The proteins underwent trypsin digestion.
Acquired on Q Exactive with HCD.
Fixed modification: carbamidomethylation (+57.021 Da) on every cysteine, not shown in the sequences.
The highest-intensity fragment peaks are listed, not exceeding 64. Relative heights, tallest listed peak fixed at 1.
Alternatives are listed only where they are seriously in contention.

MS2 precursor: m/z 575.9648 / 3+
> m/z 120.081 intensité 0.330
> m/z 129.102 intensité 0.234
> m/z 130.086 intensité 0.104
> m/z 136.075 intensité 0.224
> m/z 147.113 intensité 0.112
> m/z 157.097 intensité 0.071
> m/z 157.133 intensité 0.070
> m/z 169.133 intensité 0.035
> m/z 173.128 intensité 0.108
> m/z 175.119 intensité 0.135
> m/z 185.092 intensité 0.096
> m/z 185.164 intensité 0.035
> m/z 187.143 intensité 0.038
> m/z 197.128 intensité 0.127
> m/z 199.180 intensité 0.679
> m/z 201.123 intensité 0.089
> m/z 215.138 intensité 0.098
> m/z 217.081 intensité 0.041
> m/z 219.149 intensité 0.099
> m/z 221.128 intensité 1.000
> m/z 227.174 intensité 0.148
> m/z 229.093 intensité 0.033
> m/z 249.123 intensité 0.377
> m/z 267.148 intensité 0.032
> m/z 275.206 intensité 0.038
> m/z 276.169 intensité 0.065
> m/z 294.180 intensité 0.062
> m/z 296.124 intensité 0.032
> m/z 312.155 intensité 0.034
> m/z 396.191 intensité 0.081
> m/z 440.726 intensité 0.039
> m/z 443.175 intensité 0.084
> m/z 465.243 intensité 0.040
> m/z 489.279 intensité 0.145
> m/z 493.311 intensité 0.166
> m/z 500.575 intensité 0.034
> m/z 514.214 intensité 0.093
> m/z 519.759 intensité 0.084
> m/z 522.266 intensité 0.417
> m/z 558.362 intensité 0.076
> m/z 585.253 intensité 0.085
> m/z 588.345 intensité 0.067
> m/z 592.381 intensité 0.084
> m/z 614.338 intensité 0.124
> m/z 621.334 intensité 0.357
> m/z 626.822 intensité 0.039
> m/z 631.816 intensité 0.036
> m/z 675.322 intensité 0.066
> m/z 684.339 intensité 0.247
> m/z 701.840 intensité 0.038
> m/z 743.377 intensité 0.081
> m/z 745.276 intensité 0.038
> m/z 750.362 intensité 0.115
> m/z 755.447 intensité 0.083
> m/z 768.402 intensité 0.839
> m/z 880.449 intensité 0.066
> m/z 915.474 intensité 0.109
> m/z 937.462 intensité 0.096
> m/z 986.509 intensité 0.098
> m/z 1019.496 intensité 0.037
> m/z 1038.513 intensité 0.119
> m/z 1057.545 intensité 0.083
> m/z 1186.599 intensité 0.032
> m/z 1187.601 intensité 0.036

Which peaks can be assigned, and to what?
147.11: y1+, 275.21: y2+, 493.31: y4+, 592.38: y5+, 755.45: y6+, 915.47: y7+, 986.51: y8+, 1057.55: y9+, 1186.60: y10+, 701.84: y12++, 750.36: y13++, 500.58: y13+++, 227.17: b2+, 129.10: y1-H2O+, 130.09: y1-NH3+, 199.18: a2+, 443.18: internal PSEE, 514.21: internal PSEEA, 585.25: internal PSEEAA, 120.08: immonium F, 136.08: immonium Y, 1187.60: y10+ M+1

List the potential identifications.
LLPSEEAACYVAFKK (confidence 0.99)